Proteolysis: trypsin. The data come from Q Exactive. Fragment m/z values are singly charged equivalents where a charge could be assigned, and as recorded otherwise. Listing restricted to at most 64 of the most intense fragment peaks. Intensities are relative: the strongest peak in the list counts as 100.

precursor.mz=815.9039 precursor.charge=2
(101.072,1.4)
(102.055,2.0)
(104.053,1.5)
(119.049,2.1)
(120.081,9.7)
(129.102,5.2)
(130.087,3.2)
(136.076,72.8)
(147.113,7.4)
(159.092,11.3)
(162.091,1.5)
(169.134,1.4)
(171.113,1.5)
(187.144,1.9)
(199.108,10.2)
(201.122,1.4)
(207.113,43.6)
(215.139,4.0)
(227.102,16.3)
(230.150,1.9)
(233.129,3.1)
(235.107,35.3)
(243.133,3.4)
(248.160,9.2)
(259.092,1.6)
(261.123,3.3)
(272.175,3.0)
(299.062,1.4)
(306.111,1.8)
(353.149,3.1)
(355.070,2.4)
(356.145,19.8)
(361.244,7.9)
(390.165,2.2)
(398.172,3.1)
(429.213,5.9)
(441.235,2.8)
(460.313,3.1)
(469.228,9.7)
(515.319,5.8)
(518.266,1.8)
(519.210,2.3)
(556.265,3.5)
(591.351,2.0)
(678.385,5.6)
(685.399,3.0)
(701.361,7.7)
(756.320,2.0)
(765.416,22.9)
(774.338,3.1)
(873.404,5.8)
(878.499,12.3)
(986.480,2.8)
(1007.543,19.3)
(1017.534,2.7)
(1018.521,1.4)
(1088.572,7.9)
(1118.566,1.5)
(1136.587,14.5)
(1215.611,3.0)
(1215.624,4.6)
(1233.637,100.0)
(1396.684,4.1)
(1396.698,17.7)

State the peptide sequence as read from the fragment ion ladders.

The uncharged mass of the precursor at m/z 815.9039 (2+) is 1629.793 Da.

y ladder from the C-terminus, baseline water + proton = 19.018:
y1 147.113: +128.095 = K
y2 248.160: +101.047 = T
y3 361.244: +113.084 = L/I
y4 460.313: +99.069 = V
y5 591.351: +131.038 = M
y6 678.385: +87.034 = S
y7 765.416: +87.031 = S
y8 878.499: +113.083 = L/I
y9 1007.543: +129.044 = E
y10 1136.587: +129.044 = E
y11 1233.637: +97.050 = P
y12 1396.698: +163.061 = Y
From the end of the y ladder to the whole peptide (MH+): 234.10 = perhaps A + Y, or F + S, or H + P (order unknown)

b series | from N-terminus | start H+ (1.007):
b2 235.107: +234.100 = perhaps A + Y, or F + S, or H + P (order unknown)
b3 398.172: +163.065 = Y

These singly charged ions give only part of the sequence: <gap 234.100>YPEELSSMVLTK. L is written for L/I.

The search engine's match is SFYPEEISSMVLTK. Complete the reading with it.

234.100: SF, 234.100 by calculation
Whole peptide: calculated 1629.796 Da, measured 1629.793.

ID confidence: confident
What each peak is:
* 1233.637 = y11
* 136.076 = imm. Y
* 207.113 = a2
* 235.107 = b2
* 765.416 = y7
* 356.145 = internal-PEE
* 1007.543 = y9
* 1396.698 = y12
* 227.102 = internal-PE
* 1136.587 = y10
* 878.499 = y8
* 199.108 = internal-PE-CO
* 120.081 = imm. F
* 469.228 = internal-PEEI
* 248.160 = y2
* 361.244 = y3
* 147.113 = y1
* 678.385 = y6
* 129.102 = y1-H2O
* 1215.624 = y11-H2O
* 215.139 = internal-LT
* 243.133 = internal-EI
* 261.123 = internal-YP
* 130.087 = y1-NH3
* 460.313 = y4
* 233.129 = internal-YP-CO
* 398.172 = b3
* 519.210 = internal-YPEE
* 390.165 = internal-YPE
* 102.055 = imm. E
* 591.351 = y5
* 230.150 = y2-H2O
* 187.144 = internal-LT-CO
* 306.111 = internal-SSM
* 259.092 = internal-EE
* 104.053 = imm. M
* 1118.566 = y10-H2O
* 201.122 = internal-IS